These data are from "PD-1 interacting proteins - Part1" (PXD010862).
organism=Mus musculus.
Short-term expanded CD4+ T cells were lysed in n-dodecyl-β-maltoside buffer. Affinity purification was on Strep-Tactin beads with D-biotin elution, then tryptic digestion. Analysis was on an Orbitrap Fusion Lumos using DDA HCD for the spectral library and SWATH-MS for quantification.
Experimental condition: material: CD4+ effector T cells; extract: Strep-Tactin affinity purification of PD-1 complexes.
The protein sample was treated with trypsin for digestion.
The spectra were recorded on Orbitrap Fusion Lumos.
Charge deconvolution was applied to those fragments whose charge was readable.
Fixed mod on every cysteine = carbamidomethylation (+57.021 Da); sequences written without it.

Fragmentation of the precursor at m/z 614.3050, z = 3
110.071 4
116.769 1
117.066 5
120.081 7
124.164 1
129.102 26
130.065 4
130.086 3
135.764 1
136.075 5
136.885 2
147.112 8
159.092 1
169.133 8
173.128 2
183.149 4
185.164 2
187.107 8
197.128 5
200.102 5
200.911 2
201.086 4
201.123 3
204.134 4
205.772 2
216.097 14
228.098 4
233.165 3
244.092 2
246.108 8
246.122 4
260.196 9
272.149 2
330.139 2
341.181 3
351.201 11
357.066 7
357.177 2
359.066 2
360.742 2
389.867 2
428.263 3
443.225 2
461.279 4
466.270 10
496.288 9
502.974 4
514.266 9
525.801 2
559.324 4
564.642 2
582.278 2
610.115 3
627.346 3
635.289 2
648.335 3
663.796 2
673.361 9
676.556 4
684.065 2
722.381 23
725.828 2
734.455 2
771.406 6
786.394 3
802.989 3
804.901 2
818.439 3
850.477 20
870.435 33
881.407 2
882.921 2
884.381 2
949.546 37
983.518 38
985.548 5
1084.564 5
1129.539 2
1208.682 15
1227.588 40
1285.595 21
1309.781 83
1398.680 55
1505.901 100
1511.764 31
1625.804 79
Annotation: none made
Rank 1: no peptide assigned
Neutral mass: 1839.893 Da